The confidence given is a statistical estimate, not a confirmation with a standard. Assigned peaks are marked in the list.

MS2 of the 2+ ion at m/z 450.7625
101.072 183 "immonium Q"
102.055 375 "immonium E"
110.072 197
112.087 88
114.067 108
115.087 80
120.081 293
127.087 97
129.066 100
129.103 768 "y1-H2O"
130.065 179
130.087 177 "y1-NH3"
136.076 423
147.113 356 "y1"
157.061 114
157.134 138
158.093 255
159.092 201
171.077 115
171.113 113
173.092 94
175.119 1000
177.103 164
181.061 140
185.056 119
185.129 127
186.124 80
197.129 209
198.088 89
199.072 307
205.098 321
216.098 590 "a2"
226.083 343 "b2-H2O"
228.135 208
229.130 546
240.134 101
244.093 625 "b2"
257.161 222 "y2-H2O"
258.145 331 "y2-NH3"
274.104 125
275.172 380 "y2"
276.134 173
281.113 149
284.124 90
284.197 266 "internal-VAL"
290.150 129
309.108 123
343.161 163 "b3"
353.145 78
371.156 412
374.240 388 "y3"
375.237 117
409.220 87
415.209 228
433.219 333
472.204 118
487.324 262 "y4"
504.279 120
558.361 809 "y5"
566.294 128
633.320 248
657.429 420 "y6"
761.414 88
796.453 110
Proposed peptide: NEVALVQK
Est. probability: 99%
Share of listed intensity explained: 43% | Bond coverage: 6 of 7 | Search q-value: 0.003 | From protein: Rootletin-like isoform X1 (LOC116290534, A0A6P8HCS5) | Position in protein: 1086-1093 | Precursor neutral mass: 899.510 Da | Specificity: one end was not made by the enzyme | Order not fixed by the main ion series: N1-E2

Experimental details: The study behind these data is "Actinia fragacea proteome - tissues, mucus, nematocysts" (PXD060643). The sample was obtained from Actinia fragacea. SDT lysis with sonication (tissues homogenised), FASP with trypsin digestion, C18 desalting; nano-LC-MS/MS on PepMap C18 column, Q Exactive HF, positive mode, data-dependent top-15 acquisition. The sample: extract: SDT buffer protein extract, trypsin digest. The enzyme used for digestion was trypsin. Instrument: Q Exactive HF, HCD.